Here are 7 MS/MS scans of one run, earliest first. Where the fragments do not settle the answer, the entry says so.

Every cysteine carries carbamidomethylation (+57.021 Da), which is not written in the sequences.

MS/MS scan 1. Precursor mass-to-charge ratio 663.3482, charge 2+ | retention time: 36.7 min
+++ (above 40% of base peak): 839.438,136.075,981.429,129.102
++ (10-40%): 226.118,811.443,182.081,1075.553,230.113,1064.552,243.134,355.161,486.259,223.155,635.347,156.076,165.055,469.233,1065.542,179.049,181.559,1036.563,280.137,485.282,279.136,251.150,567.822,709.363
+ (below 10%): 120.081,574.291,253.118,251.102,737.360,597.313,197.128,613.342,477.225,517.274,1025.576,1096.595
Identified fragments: 486.259 = y(4), 230.113 = b(2) +TQ, 485.282 = b(4) +VR, 613.342 = b(6) +AG, 839.438 = b(8) +PE, 1064.552 = b(10) +PQ, 243.134 = y(2)-H2O, 469.233 = y(4)-NH3, 811.443 = a(8), 226.118 = int. AGP, 355.161 = int. EPQ
Peptide: TQVRAGPEPQEL picked at isotope +1
Assignment confidence: strong, 90%
Formula: C56H93N17O20
Calculated mass: 1323.6783 Da
Bond coverage: 5 of 11
Order not fixed by the main ion series: T1-Q2, V3-R4, A5-G6, P7-E8, P9-Q10, E11-L12

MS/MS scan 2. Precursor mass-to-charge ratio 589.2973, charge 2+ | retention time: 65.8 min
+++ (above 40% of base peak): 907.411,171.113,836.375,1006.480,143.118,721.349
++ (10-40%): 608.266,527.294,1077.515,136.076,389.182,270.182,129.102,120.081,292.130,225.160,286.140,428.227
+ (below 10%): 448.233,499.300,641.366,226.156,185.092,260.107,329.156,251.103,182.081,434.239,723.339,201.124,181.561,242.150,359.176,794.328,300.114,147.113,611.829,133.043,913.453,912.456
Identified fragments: 292.130 = y(2) +CL, 448.233 = y(3) +R, 608.266 = y(4) +C, 721.349 = y(5) +I, 836.375 = y(6) +D, 907.411 = y(7) +A, 1006.480 = y(8) +V, 1077.515 = y(9) +A, 171.113 = b(2) +VA, 270.182 = b(3) +V, 143.118 = a(2), 242.150 = int. AVA, 286.140 = int. VAD, 133.043 = imm(C(cam))
Peptide: VAVADICRCL picked at isotope +1
Assignment confidence: very strong, 99%
Formula: C48H85N15O15S2
Calculated mass: 1175.5791 Da
Bond coverage: 8 of 9
Order not fixed by the main ion series: C9-L10

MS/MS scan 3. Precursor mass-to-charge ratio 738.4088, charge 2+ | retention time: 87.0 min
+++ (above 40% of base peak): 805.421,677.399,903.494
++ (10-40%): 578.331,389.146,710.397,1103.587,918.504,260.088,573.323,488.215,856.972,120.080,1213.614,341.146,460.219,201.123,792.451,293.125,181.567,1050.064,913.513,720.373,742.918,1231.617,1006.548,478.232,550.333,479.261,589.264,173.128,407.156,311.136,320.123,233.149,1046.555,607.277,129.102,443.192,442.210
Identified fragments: 573.323 = y(6), 479.261 = b(4), 578.331 = b(5) +V, 677.399 = b(6) +V, 903.494 = b(8) +PE, 1213.614 = b(12)-H2O, 550.333 = a(5)
Peptide: IIDHVVPEPGSSLL
Assignment confidence: strong, 90%
Formula: C67H110N16O21
Calculated mass: 1474.8031 Da
Bond coverage: 4 of 13
Peptide ends: one end was not made by the enzyme
Order not fixed by the main ion series: I1-H4, P7-E8, P9-L14

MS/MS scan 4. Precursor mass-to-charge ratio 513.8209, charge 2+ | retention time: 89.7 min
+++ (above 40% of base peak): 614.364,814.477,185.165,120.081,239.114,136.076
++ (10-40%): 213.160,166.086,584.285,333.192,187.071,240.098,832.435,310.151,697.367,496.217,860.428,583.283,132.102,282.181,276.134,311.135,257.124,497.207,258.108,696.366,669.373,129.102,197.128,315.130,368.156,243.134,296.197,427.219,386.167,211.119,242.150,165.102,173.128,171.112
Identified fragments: 333.192 = y(2) +WK, 614.364 = y(5) +PAI, 814.477 = y(7) +TV, 213.160 = b(2) +VI, 129.102 = y(1)-H2O, 296.197 = b(3)-H2O, 185.165 = a(2), 282.181 = int. PAI
Peptide: VITVPAIWK
Assignment confidence: weak, 50%
Other candidates: VLTVPAIWK [very weak, 15%]
Mass alone cannot separate the I and L versions.

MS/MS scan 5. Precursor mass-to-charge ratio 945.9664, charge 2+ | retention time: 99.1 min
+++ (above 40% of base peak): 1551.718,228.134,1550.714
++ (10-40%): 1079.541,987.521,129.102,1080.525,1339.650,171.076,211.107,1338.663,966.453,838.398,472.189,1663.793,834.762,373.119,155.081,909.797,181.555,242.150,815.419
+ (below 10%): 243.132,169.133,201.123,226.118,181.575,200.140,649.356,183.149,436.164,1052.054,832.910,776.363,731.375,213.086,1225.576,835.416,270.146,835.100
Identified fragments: 838.398 = y(6), 966.453 = y(7) +Q, 1079.541 = y(8) +L, 1550.714 = y(12), 1663.793 = y(13) +I, 228.134 = b(2) +VQ, 211.107 = b(2)-NH3, 200.140 = a(2), 373.119 = int. PDC, 472.189 = int. PDCV, 1551.718 = y(12) isotope
Peptide: VQIPDCVLQYEEERL
Assignment confidence: strong, 90%
Formula: C82H131N21O28S
Calculated mass: 1889.9193 Da
Bond coverage: 5 of 14
Peptide ends: one end was not made by the enzyme
Order not fixed by the main ion series: V1-Q2, P4-V7, Y10-L15

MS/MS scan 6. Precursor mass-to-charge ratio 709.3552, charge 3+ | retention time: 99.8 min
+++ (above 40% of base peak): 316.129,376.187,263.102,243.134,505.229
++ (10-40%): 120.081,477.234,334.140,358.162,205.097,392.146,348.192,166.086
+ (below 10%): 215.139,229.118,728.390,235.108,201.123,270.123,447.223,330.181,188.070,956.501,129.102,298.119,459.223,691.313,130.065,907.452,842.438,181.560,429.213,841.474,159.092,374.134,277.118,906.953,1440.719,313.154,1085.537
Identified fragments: 166.086 = y(1) +F, 313.154 = y(2) +F, 728.390 = b(6), 841.474 = b(7) +L, 956.501 = b(8) +D, 1085.537 = b(9) +E, 1440.719 = b(12) +NQL, 842.438 = b(14)++ +KD, 906.953 = b(15)++ +E, 120.081 = imm(F), 907.452 = b(15)++ isotope
Peptide: IRTIEDLDENQLKDEFF picked at isotope +1
Assignment confidence: strong, 90%
Formula: C94H145N23O33
Calculated mass: 2124.0375 Da
Bond coverage: 8 of 16
Order not fixed by the main ion series: I1-D6, N10-L12, K13-D14

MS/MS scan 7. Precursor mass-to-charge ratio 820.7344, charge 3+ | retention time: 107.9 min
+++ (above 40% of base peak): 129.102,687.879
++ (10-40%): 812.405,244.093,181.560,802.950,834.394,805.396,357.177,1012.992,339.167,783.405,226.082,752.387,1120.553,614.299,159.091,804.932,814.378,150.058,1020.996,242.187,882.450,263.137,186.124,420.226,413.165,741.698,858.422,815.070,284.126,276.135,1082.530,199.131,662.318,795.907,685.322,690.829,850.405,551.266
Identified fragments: 150.058 = y(1) +M, 420.226 = y(4) +KAA, 551.266 = y(5) +M, 276.135 = y(5)++, 834.394 = y(8) +PDA, 1120.553 = y(11) +GKT, 244.093 = b(2) +QD, 357.177 = b(3) +I, 1020.996 = b(18)++, 226.082 = b(2)-H2O, 339.167 = b(3)-H2O, 662.318 = b(11)-NH3++, 690.829 = b(12)-NH3++, 805.396 = b(14)-NH3++, 815.070 = parent-NH3+++, 284.126 = int. PDA, 413.165 = int. PAED, 614.299 = int. PDAMKA, 159.091 = imm(W)
Peptide: QDIKKPAEDEWGKTPDAMKAAM
Assignment confidence: strong, 90%
Formula: C106H170N28O35S2
Calculated mass: 2459.1825 Da
Bond coverage: 7 of 21
Peptide ends: one end was not made by the enzyme
Order not fixed by the main ion series: Q1-D2, K4-W11, G12-T14, P15-A17, K19-A21

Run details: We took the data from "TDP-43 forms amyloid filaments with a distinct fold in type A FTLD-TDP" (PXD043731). Origin (species): Homo sapiens. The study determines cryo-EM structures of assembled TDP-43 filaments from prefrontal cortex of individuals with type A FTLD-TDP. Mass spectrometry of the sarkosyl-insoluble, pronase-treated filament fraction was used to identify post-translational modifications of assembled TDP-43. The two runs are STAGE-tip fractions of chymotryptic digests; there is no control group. Sarkosyl-insoluble, pronase-treated TDP-43 filaments dissolved in HFIP, reduced, alkylated, chymotrypsin-digested, STAGE-tip fractionated; nanoLC C18 (HSS T3) on Orbitrap Eclipse, DDA HCD MS2. Proteolytic enzyme: chymotrypsin. Instrument: Orbitrap Eclipse (fragmentation by HCD).